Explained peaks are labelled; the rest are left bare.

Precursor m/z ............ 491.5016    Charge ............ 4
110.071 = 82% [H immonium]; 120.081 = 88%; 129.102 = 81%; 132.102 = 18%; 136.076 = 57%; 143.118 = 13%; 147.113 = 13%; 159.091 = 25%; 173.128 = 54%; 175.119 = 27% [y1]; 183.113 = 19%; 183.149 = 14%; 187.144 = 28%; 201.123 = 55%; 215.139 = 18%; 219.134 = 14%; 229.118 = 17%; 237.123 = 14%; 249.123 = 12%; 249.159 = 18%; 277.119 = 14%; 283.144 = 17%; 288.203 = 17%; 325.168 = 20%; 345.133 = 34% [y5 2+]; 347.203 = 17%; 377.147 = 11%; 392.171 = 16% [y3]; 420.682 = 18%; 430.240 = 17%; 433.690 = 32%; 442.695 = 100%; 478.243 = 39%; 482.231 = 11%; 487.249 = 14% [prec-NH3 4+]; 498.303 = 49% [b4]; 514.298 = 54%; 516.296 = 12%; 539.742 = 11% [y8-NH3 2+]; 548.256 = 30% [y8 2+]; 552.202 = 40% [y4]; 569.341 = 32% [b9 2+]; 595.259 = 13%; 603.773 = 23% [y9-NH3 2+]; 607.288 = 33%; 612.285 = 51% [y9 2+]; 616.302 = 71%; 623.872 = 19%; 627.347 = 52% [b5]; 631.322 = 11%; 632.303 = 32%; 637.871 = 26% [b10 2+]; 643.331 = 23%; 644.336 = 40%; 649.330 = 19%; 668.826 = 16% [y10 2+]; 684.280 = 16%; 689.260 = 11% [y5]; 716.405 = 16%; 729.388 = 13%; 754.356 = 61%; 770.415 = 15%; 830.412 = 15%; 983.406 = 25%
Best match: RLLDELQLRHHC[Carbamidomethyl]C[Carbamidomethyl]GR
How sure: very high
Share of listed intensity explained: 28%; Species: Bos taurus; Stretches of unproven order: R1-D4, L8-R9, C13-G14

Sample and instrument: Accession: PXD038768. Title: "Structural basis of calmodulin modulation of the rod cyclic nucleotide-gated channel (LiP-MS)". The sample was obtained from Bos taurus. Recorded for this sample: material: rod outer segment membranes. Digestion: trypsin. Acquisition: HCD on Orbitrap Exploris 480.